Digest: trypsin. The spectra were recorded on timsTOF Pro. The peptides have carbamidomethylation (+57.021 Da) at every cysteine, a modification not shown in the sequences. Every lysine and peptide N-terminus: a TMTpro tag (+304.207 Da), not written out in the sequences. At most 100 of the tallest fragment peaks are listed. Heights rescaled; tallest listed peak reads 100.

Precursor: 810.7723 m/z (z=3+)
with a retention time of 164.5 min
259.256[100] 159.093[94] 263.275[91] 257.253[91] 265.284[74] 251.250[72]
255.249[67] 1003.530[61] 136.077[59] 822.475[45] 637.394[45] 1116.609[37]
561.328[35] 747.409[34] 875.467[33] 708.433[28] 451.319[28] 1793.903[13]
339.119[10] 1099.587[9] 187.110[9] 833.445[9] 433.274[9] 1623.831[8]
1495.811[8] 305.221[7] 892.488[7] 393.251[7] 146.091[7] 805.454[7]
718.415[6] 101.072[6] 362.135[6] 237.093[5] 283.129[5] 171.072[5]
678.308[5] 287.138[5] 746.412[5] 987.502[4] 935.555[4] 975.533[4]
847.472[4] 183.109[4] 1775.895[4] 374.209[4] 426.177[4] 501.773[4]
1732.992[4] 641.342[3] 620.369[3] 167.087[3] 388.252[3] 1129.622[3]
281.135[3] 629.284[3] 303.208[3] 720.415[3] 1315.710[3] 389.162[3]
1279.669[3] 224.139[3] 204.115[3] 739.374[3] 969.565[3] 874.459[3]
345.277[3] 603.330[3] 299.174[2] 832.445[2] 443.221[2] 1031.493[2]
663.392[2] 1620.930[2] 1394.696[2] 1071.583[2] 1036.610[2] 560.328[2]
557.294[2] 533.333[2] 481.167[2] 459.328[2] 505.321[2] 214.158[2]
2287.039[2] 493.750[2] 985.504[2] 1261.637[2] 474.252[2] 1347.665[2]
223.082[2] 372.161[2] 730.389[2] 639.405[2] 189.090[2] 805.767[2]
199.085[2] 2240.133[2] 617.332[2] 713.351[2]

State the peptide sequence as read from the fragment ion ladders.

The precursor has m/z 810.7723 and charge 3+, which gives a neutral mass of 2429.295 Da.

The y series goes from the C-terminus, and its starting value is water plus a proton (19.018):
y1 451.319: +432.301 = K(+304.21)
y2 637.394: +186.075 = W
y3 708.433: +71.039 = A
y4 822.475: +114.042 = N
y5 935.555: +113.080 = L/I
y6 1036.610: +101.055 = T
Delta (MH+ - last y): 1393.69 = an unread stretch

With a proton (1.007) as the starting point, the b ladder from the N-terminus reads:
b1 433.274: +432.267 = Q with the terminal +304.21
b2 561.328: +128.054 = Q
b3 747.409: +186.081 = W
b4 875.467: +128.058 = Q
b5 1003.530: +128.063 = Q
b6 1116.609: +113.079 = L/I
b7 1279.669: +163.060 = Y
b8 1394.696: +115.027 = D
b 1793.903: +399.207 = an unread stretch
Final b -> MH+ less water: 618.39 = a gap (could be K(+304.21) + W, in either order)

The matching peptide is QQWQQLYDTLNAWK; 2429.299 Da is its calculated mass. Telling L from I takes more than these masses.

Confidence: confident, 99%
Identified fragments:
* 451.32 = y(1)
* 637.39 = y(2)
* 708.43 = y(3)
* 822.48 = y(4)
* 935.56 = y(5)
* 1036.61 = y(6)
* 433.27 = b(1)
* 561.33 = b(2)
* 747.41 = b(3)
* 875.47 = b(4)
* 1003.53 = b(5)
* 1116.61 = b(6)
* 1279.67 = b(7)
* 1394.70 = b(8)
* 1793.90 = b(12)
* 620.37 = y(2)-17
* 805.45 = y(4)-17
* 833.45 = y(11)-18^2
* 730.39 = b(3)-17
* 985.50 = b(5)-18
* 1099.59 = b(6)-17
* 1775.90 = b(12)-18
* 533.33 = a(2)
* 847.47 = a(4)
* 975.53 = a(5)
* 101.07 = imm. Q
* 136.08 = imm. Y
* 159.09 = imm. W